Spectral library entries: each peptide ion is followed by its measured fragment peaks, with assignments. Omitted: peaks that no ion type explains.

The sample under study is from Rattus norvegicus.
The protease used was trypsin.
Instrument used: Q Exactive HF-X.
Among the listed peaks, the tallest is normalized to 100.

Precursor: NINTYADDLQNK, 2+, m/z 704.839
moz = 200.140; I = 100; annotation = a2 / moz = 216.100; I = 14; annotation = int. NT / moz = 228.130; I = 28; annotation = b2
moz = 244.130; I = 5; annotation = y2-NH3 / moz = 261.160; I = 14; annotation = y2 / moz = 302.100; I = 5; annotation = int. ADD
moz = 342.180; I = 8; annotation = b3 / moz = 372.190; I = 11; annotation = y3-NH3 / moz = 389.210; I = 10; annotation = y3
moz = 415.180; I = 4; annotation = int. ADDL / moz = 425.210; I = 7; annotation = b4-H2O / moz = 502.300; I = 14; annotation = y4
moz = 582.270; I = 5; annotation = y10-H2O++ / moz = 617.330; I = 9; annotation = y5 / moz = 732.350; I = 14; annotation = y6
moz = 803.390; I = 25; annotation = y7 / moz = 966.450; I = 23; annotation = y8 / moz = 1067.500; I = 14; annotation = y9
moz = 1164.510; I = 11; annotation = y10-NH3 / moz = 1181.540; I = 22; annotation = y10
Certainty: 0.99